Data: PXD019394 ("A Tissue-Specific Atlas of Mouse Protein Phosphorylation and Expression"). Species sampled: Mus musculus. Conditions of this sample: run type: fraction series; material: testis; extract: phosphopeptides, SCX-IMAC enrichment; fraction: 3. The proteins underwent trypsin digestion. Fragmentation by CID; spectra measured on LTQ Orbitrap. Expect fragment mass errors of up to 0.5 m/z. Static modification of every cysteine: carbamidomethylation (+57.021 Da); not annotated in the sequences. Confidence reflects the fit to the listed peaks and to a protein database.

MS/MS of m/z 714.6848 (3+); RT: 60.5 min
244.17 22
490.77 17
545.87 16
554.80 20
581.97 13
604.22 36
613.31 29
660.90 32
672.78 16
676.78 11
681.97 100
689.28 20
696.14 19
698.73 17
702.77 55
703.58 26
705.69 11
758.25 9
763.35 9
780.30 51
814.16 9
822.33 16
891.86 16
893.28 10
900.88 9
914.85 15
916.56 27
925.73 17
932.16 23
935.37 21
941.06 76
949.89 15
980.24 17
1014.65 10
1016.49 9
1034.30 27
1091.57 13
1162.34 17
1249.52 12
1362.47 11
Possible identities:
* YETSLLDLVQSLS(ph)PNSAPK (0.98)
Elemental formula: C91H149N22O35P
Bond coverage: 11 of 18
Observed mass: 2141.033 Da
Ions assigned: y(2) +PK = 244.17, y(6) = 613.31, y(7) +S(ph) = 780.30, y(8) +L = 893.28, y(9) +S = 980.24, y(9)++ = 490.77, y(10)++ +Q = 554.80, y(11)++ +V = 604.22, y(12)++ +L = 660.90, y(17)++ = 925.73, b(7) = 822.33, b(8) +L = 935.37, b(9) +V = 1034.30, b(10) +Q = 1162.34, b(10)++ = 581.97, b(11) +S = 1249.52, b(12) +L = 1362.47, b(14)++ +S(ph)P = 814.16, b(16)++ +NS = 914.85, y(10)-H2O++ = 545.87, y(17)-H2O++ = 916.56, b(6)-H2O = 689.28, b(9)-H2O = 1016.49, b(12)-H2O++ = 672.78, b(17)-H3PO4++ = 900.88, b(17)-H2O++ or y(18)-H3PO4++ = 941.06, b(17)++ or b(18)-H3PO4++ = 949.89